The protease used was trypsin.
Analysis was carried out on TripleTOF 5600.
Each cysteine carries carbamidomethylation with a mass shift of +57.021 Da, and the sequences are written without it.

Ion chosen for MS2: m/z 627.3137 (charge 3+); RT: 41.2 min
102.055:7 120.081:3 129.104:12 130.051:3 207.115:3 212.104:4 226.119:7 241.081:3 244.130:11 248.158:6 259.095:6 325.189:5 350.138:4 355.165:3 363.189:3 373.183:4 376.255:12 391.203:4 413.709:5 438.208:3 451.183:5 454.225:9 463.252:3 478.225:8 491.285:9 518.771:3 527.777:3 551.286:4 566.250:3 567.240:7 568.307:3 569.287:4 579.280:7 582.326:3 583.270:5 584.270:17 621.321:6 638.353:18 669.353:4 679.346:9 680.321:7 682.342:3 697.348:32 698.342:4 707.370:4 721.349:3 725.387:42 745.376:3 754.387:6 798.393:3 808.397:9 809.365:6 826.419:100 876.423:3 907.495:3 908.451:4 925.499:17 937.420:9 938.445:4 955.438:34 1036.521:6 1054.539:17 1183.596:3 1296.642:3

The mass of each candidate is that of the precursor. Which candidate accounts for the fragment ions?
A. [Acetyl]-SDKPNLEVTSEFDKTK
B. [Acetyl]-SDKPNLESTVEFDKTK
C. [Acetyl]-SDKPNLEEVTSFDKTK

Candidate C.

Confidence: very strong
Peak annotations:
mz,ion
102.06,a1
120.08,Imm-F
129.10,y1-H2O
130.05,b1
212.10,internal-PN
241.08,internal-EE-H2O
244.13,internal-DK
248.16,y2
259.10,internal-EE
325.19,internal-PNL
350.14,internal-SFD
355.17,b3-H2O
363.19,y6++
376.26,y3
413.71,b7++
451.18,internal-TSFD
463.25,y8++
478.23,b8++
491.29,y4
518.77,y9-H2O++
527.78,y9++
566.25,b5-H2O
567.24,b5-NH3
583.27,internal-PNLEE
584.27,b5
621.32,parent-H2O+++
638.35,y5
679.35,b6-H2O
680.32,b6-NH3
682.34,internal-PNLEEV
697.35,b6
707.37,y6-H2O
725.39,y6
745.38,y13-H2O++
754.39,y13++
808.40,b7-H2O
809.37,b7-NH3
826.42,y7
907.50,y8-H2O
925.50,y8
937.42,b8-H2O
955.44,b8
1036.52,y9-H2O
1054.54,y9
1183.60,y10